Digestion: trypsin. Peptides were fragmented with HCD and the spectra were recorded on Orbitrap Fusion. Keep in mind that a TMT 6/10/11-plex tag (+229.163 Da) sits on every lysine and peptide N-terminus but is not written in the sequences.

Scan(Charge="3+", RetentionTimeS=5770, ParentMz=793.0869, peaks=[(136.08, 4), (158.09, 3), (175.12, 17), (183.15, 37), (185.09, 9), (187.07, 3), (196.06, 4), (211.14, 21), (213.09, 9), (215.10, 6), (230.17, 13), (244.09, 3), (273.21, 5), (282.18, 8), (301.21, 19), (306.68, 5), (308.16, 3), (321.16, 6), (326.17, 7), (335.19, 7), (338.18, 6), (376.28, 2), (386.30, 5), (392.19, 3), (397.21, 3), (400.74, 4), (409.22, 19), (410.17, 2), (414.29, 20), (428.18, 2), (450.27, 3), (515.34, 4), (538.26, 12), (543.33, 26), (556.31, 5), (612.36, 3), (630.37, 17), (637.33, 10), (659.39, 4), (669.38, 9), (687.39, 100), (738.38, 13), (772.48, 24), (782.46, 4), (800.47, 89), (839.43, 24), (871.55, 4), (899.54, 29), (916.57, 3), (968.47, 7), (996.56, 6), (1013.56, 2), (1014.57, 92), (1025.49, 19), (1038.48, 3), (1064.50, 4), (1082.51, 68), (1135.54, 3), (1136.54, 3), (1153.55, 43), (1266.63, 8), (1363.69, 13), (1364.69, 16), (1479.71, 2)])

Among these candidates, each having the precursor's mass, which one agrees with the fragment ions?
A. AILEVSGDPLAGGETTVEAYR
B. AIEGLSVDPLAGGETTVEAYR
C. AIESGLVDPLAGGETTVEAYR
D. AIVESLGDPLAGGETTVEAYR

Option: C; peptide: AIESGLVDPLAGGETTVEAYR. Matched b and y ions stand at 17 for A, 19 for B, 21 for C and 17 for D.

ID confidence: confident, 99%
Identified fragments:
m/z 136.08: immonium Y
m/z 158.09: y1-NH3
m/z 175.12: y1
m/z 183.15: internal PL-CO
m/z 185.09: internal DP-CO
m/z 187.07: internal GE
m/z 211.14: internal PL
m/z 213.09: internal DP
m/z 215.10: internal VD
m/z 230.17: whole tag
m/z 244.09: internal GGE
m/z 273.21: a1
m/z 282.18: internal PLA
m/z 301.21: b1
m/z 321.16: y2-NH3
m/z 326.17: internal DPL
m/z 338.18: y2
m/z 386.30: a2
m/z 392.19: y3-NH3
m/z 397.21: internal DPLA
m/z 409.22: y3
m/z 414.29: b2
m/z 515.34: a3
m/z 538.26: y4
m/z 543.33: b3
m/z 612.36: b4-H2O
m/z 630.37: b4
m/z 637.33: y5
m/z 659.39: a5
m/z 669.38: b5-H2O
m/z 687.39: b5
m/z 738.38: y6
m/z 772.48: a6
m/z 782.46: b6-H2O
m/z 800.47: b6
m/z 839.43: y7
m/z 871.55: a7
m/z 899.54: b7
m/z 968.47: y8
m/z 996.56: b8-H2O
m/z 1014.57: b8
m/z 1025.49: y9
m/z 1064.50: y10-H2O
m/z 1082.51: y10
m/z 1135.54: y11-H2O
m/z 1136.54: y11-H2O iso1
m/z 1153.55: y11
m/z 1266.63: y12
m/z 1363.69: y13
m/z 1364.69: y13 iso1